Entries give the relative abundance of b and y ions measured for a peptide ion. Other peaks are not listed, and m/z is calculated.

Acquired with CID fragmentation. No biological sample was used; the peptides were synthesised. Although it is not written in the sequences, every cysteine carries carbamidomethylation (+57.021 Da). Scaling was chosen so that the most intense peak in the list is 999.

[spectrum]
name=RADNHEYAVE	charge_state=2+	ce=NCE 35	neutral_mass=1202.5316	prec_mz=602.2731
* 247.129   20 (y2)
* 343.172   20 (b3)
* 362.162   60 (b6 2+)
* 443.694   220 (b7 2+)
* 479.212   999 (b8 2+)
* 481.229   20 (y4)
* 528.747   370 (b9 2+)
* 594.274   50 (b5)
* 723.317   50 (b6)
* 861.374   10 (y7)
* 886.380   40 (b7)
* 957.417   60 (b8)

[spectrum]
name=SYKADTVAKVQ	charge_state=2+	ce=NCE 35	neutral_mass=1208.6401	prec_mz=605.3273
* 246.145   120 (y2)
* 251.103   40 (b2)
* 283.134   10 (b5 2+)
* 374.240   120 (y3)
* 379.198   40 (b3)
* 383.193   40 (b7 2+)
* 416.232   20 (y8 2+)
* 418.711   20 (b8 2+)
* 445.277   220 (y4)
* 450.235   230 (b4)
* 480.280   669 (y9 2+)
* 482.759   100 (b9 2+)
* 532.293   999 (b10 2+)
* 544.345   170 (y5)
* 561.811   90 (y10 2+)
* 565.262   330 (b5)
* 645.393   170 (y6)
* 666.309   60 (b6)
* 760.420   280 (y7)
* 765.378   200 (b7)
* 831.457   500 (y8)
* 836.415   230 (b8)
* 959.552   80 (y9)
* 964.510   320 (b9)
* 1063.578   420 (b10)

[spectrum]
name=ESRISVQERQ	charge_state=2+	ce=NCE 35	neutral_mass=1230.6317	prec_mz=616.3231
* 303.178   90 (y2)
* 373.183   90 (b3)
* 400.717   10 (b7 2+)
* 432.220   50 (y3)
* 465.238   10 (b8 2+)
* 486.267   20 (b4)
* 508.286   50 (y8 2+)
* 543.289   749 (b9 2+)
* 551.802   999 (y9 2+)
* 560.279   80 (y4)
* 573.299   40 (b5)
* 659.347   30 (y5)
* 672.367   60 (b6)
* 746.379   170 (y6)
* 800.426   90 (b7)
* 859.463   100 (y7)
* 929.469   130 (b8)
* 1085.570   40 (b9)

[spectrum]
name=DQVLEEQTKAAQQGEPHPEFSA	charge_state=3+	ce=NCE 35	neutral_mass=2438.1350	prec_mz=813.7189
* 244.093   90 (b2)
* 324.155   10 (y3)
* 343.161   160 (b3)
* 344.158   30 (y6 2+)
* 456.245   70 (b4)
* 457.206   20 (y8 2+)
* 485.717   10 (y9 2+)
* 536.269   20 (b9 2+)
* 549.746   60 (y10 2+)
* 550.251   120 (y5)
* 571.788   120 (b10 2+)
* 585.288   100 (b5)
* 607.307   160 (b11 2+)
* 613.775   140 (y11 2+)
* 649.294   50 (y12 2+)
* 671.336   180 (b12 2+)
* 684.813   50 (y13 2+)
* 687.310   30 (y6)
* 714.330   100 (b6)
* 735.365   430 (b13 2+)
* 748.860   200 (y14 2+)
* 763.876   340 (b14 2+)
* 784.362   949 (y7)
* 799.384   150 (y15 2+)
* 828.397   260 (b15 2+)
* 842.389   50 (b7)
* 863.413   130 (y16 2+)
* 876.924   50 (b16 2+)
* 913.405   200 (y8)
* 927.935   330 (y17 2+)
* 943.437   100 (b8)
* 945.453   100 (b17 2+)
* 970.427   490 (y9)
* 992.456   629 (y18 2+)
* 993.979   220 (b18 2+)
* 1048.998   999 (y19 2+)
* 1058.501   100 (b19 2+)
* 1071.532   90 (b9)
* 1098.485   809 (y10)
* 1132.035   210 (b20 2+)
* 1142.569   80 (b10)
* 1175.551   40 (b21 2+)
* 1213.606   160 (b11)
* 1226.544   90 (y11)
* 1297.581   20 (y12)
* 1341.664   50 (b12)
* 1368.618   20 (y13)